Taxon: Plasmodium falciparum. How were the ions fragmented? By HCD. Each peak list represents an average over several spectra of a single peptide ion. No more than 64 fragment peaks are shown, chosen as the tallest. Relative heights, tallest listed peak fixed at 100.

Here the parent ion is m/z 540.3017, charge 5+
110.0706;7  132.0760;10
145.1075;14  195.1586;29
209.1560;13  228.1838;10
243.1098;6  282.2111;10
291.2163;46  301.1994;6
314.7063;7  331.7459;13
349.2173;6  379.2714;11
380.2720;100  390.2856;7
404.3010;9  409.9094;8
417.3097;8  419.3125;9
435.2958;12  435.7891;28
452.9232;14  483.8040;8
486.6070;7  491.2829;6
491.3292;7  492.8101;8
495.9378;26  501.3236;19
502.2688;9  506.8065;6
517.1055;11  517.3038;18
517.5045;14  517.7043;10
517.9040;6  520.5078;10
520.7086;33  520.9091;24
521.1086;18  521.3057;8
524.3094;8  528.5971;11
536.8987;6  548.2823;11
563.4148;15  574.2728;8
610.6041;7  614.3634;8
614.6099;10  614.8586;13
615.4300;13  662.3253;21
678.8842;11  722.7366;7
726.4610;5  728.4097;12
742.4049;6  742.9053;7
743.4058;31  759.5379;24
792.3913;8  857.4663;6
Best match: [iTRAQ4plex]-K[iTRAQ4plex]PNS[Phospho]K[iTRAQ4plex]EEEEINQPVK[iTRAQ4plex]K[iTRAQ4plex] (prob. 99%)
Molecular formula: C101[13C]15H198N28[15N]5O37P
Monoisotopic mass: 2696.4719 Da
Annotated peaks: 145.1075 (whole tag), 209.1560 (b1++), 243.1098 (int(NQ)), 282.2111 (y2++), 291.2163 (y1), 314.7063 (b3++), 331.7459 (y3++), 349.2173 (b4-H3PO4++), 380.2720 (y4++), 417.3097 (b1), 435.7891 (y5-NH3++), 492.8101 (y6-NH3++), 501.3236 (y6++), 520.7086 (parent-H3PO4^5), 520.9091 (parent-H3PO4^5 iso1), 521.1086 (parent-H3PO4^5 iso2), 521.3057 (parent-H3PO4^5 iso3), 528.5971 (b9+++), 536.8987 (parent-NH3^5), 563.4148 (y2), 614.3634 (b7-H3PO4++), 678.8842 (b8-H3PO4++), 743.4058 (b9-H3PO4++), 759.5379 (y4), 792.3913 (b9++)